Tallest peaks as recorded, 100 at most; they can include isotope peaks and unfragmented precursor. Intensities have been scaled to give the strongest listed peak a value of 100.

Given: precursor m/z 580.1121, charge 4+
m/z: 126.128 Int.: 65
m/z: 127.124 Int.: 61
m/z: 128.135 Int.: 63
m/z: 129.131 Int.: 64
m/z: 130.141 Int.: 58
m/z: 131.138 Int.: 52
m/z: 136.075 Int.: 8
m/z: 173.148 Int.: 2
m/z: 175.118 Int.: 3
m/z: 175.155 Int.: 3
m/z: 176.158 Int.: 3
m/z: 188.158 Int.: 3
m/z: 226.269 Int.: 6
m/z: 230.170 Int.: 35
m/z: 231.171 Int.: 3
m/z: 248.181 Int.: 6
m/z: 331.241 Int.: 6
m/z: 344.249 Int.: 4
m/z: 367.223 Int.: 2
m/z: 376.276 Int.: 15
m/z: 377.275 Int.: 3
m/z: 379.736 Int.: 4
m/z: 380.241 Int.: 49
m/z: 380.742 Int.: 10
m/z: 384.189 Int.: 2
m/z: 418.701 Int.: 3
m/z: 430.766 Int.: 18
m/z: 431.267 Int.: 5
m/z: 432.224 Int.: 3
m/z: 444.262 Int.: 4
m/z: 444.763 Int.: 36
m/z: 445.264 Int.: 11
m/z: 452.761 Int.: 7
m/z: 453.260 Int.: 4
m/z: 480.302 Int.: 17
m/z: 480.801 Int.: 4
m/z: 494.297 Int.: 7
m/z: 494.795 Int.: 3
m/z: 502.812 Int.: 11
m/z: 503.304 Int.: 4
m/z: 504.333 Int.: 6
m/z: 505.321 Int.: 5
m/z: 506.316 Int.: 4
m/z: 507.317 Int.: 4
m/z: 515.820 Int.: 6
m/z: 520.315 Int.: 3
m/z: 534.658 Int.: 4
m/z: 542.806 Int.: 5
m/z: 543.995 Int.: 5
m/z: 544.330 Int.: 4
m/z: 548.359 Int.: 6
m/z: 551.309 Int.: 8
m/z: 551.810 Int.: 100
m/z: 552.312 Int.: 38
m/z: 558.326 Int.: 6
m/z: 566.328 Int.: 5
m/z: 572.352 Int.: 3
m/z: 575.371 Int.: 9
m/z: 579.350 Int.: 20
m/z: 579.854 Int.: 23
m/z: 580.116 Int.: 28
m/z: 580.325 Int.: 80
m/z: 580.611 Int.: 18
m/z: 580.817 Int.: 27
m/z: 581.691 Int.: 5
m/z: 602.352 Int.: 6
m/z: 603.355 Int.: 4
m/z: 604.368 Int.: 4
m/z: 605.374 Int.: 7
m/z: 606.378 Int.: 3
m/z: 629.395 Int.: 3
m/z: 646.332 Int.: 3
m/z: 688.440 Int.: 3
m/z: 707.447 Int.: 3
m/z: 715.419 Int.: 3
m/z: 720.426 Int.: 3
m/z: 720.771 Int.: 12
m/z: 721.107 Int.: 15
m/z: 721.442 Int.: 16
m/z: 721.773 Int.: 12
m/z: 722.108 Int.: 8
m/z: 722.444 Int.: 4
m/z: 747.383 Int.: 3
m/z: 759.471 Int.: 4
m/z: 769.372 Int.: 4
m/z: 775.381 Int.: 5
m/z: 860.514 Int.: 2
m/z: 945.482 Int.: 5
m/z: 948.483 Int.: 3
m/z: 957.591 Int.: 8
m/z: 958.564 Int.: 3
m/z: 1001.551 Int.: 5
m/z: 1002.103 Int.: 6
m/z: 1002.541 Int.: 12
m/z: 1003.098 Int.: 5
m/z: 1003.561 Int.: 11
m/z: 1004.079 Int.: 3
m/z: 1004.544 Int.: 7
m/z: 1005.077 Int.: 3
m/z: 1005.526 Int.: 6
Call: (+229.16)-SDK(+229.16)DVK(+229.16)PTALAQK(+229.16) (99%)
Modified residues: a TMT 6/10/11-plex tag on the N-terminus, a TMT 6/10/11-plex tag on K3, a TMT 6/10/11-plex tag on K6 and a TMT 6/10/11-plex tag on K13
Chemical formula: C92[13C]16H185N21[15N]4O29
Error: +0.2 ppm
Share of listed intensity explained: 45%
Bond coverage: 10 of 12
Order taken from the database: S1-D2, K3-D4
Explained peaks: 376.276 y1; 504.333 y2; 575.371 y3; 688.440 y4; 380.241 y5++; 430.766 y6++; 957.591 y7; 707.447 y9++; 629.395 y11+++; 432.224 b2; 452.761 b4++; 1003.561 b5; 520.315 b8+++; 543.995 b9+++; 605.374 b11+++; 230.170 intact tag; 126.128 tag reporter; 127.124 tag reporter; 128.135 tag reporter; 129.131 tag reporter; 130.141 tag reporter; 131.138 tag reporter; 231.171 intact tag iso1; 380.742 y5++ iso1; 431.267 y6++ iso1; 453.260 b4++ iso1; 544.330 b9+++ iso1

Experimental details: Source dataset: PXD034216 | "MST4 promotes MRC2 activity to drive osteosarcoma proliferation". Species: Homo sapiens. The sample: strain: SaOS-2; material: osteosarcoma cells; tmt mix: MST4 overexpression and empty vector control, three replicates each. Enzyme: trypsin. Spectra were recorded on Orbitrap Fusion using HCD fragmentation.